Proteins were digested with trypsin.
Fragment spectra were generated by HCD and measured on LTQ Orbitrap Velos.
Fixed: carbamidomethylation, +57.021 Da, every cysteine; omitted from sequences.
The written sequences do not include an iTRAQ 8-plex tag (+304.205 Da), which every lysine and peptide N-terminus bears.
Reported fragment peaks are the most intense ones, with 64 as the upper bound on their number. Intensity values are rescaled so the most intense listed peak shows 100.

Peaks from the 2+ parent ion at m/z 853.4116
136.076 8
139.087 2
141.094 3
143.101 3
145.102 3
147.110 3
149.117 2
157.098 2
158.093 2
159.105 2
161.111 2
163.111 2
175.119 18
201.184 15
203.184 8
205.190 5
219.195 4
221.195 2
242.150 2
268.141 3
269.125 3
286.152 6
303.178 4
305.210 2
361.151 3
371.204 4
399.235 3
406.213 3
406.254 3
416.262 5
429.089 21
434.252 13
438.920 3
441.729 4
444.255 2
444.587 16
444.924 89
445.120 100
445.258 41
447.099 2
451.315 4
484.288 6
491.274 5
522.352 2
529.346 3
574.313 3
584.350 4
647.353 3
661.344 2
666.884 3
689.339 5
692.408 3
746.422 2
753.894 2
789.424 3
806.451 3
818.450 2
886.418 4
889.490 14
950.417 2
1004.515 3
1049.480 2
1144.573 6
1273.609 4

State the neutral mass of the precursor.
1704.809 Da, i.e. (m/z − 1.00728) × 2.

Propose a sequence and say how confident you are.
EGM(ox)DM(ox)NYIIQR [0.99]

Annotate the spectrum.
{"y1": 175.12, "y2": 303.18, "y3": 416.26, "y4": 529.35, "y5": 692.41, "y6": 806.45, "b1": 434.25, "b2": 491.27, "y1-NH3": 158.09, "y2-NH3": 286.15, "y3-NH3": 399.24, "y6-NH3": 789.42, "y7-CH4SO": 889.49, "y8-CH4SO": 1004.52, "b3-CH4SO": 574.31, "b4-CH4SO": 689.34, "b6-CH4SO": 950.42, "immonium Y": 136.08, "tag ion": 305.21}

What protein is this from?
SAP30 binding protein (Sap30bp, F7FPJ9, Rattus norvegicus), residues 145 to 155.

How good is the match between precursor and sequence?
The expected m/z is 853.4132, making the error -1.8 ppm.

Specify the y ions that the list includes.
y1, y2, y3, y4, y5 and y6.

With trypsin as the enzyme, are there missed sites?
It has none.